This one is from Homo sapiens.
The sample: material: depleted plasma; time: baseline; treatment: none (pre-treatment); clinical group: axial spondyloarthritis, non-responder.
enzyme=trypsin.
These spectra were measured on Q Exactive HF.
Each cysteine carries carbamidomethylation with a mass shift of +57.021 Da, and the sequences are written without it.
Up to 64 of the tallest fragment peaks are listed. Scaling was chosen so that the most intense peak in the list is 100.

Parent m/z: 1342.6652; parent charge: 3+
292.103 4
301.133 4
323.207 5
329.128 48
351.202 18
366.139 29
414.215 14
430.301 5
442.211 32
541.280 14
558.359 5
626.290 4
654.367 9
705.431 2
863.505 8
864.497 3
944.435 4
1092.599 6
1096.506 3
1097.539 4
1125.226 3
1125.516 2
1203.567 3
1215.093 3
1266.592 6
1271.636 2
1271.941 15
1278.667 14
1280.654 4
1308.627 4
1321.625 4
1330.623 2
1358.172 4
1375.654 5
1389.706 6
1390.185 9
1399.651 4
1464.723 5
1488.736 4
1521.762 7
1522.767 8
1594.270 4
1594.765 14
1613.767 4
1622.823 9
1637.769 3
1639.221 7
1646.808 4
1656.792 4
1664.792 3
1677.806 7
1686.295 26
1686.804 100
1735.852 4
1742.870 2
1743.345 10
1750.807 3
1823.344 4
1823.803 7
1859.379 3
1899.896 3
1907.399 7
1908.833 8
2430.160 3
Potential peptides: {"VIPACLPSPN[+0.9840]YVVADRTECFITGWGETQGTFGAGLLK": 0.65, "something unlisted": 0.35}
Neutral mass: 4024.974 Da
Fragment ions:
  329.128 internal-PAC
  430.301 y4
  442.211 internal-IPAC
  541.280 b5
  558.359 y6
  626.290 internal-PACLPS
  654.367 b6
  705.431 y7
  863.505 y9
  1092.599 y11
  1215.093 y22^2
  1271.941 y35^3
  1278.667 y13
  1464.723 y14
  1488.736 y27^2
  1521.762 y15
  1522.767 y15 M+1
  1594.765 y29^2
  1622.823 y16
  1677.806 y31-18^2
  1686.804 y31^2
  1735.852 b16-18
  1743.345 y32^2
  1823.344 y33^2
  1907.399 y35^2